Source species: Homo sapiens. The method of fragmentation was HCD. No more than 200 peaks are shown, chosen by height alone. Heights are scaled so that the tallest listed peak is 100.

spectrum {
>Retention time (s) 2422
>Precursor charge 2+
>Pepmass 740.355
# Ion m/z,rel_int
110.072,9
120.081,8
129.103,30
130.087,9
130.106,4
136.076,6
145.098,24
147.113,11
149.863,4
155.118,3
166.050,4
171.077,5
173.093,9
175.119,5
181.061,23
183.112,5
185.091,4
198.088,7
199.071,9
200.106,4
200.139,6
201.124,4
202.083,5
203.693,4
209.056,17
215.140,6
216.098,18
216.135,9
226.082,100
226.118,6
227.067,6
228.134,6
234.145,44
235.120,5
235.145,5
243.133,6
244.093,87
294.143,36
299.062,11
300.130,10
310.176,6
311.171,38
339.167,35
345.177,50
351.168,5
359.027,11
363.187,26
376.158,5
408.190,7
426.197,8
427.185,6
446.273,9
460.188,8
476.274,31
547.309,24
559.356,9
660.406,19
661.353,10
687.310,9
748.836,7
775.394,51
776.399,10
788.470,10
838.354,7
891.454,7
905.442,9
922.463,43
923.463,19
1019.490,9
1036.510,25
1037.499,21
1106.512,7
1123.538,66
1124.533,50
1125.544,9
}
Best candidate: ENISNFNNALESK, probability 90%
Modifications: none
Calculated mass: 1478.7001 Da
Neutral mass: 1478.695 Da
Order not shown by the fragments: E1-N2
Fragment annotation:
- y1, 147.113
- y2, 234.145
- y3, 363.187
- y4, 476.274
- y5, 547.309
- y6, 661.353
- y7, 775.394
- y8, 922.463
- y9, 1036.510
- y10, 1123.538
- b2, 244.093
- y1-H2O, 129.103
- y1-NH3, 130.087
- y2-H2O, 216.135
- y3-H2O, 345.177
- y8-NH3, 905.442
- y9-NH3, 1019.490
- y10-NH3, 1106.512
- b2-H2O, 226.082
- b2-NH3, 227.067
- b3-H2O, 339.167
- b4-H2O, 426.197
- b4-NH3, 427.185
- b6-H2O, 687.310
- a2, 216.098
- int. IS-H2O, 183.112
- int. NI-CO, 200.139
- int. IS, 201.124
- int. SN, 202.083
- int. LE-CO, 215.140
- int. NI, 228.134
- int. LE, 243.133
- int. NNA, 300.130
- imm. F, 120.081
- y1-H2O isotope, 130.106
- y7 isotope, 776.399
- y8 isotope, 923.463
- y10 isotope, 1124.533
- y10 2nd isotope, 1125.544